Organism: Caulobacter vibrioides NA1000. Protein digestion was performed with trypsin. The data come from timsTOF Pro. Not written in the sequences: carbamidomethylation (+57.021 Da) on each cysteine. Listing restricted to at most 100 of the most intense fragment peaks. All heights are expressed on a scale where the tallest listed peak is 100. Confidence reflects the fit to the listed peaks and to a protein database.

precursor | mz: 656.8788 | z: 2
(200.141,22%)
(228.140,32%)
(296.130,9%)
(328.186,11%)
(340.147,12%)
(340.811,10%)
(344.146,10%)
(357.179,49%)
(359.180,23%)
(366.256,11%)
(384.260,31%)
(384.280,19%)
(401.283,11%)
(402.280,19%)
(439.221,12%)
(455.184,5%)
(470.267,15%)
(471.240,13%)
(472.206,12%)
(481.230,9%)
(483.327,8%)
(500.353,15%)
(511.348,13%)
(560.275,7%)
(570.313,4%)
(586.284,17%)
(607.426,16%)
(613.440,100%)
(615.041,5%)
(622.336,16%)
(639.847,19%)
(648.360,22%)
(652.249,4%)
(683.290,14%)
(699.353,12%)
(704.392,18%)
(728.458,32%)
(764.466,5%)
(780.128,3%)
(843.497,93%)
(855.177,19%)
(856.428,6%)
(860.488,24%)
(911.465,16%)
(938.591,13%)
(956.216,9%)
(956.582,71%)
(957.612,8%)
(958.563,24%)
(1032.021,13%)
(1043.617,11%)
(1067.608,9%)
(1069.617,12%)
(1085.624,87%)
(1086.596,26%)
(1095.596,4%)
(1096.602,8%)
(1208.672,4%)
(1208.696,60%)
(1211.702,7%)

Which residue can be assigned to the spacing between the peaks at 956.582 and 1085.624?
The gap amounts to 129.042; the matching residue is glutamate (E) at residue mass 129.043.

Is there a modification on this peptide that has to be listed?
No modification to report.

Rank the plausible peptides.
  NIELDDLVLLR: 99%

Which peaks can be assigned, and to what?
a2 at 200.141, int DLV at 328.186, b3-NH3 at 340.147, int LDD at 344.146, b3 at 357.179, y3-NH3 at 384.260, y3 at 401.283, b4 at 470.267, y4-NH3 at 483.327, y4 at 500.353, y5 at 613.440, prec-NH3++ at 648.360, b6-NH3 at 683.290, y6 at 728.458, y7 at 843.497, y8 at 956.582, y9-H2O at 1067.608, y9 at 1085.624

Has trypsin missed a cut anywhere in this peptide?
There are none.

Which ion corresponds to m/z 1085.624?
The ion y9 accounts for m/z 1085.624: the last 9 residues (ELDDLVLLR), charge 1+.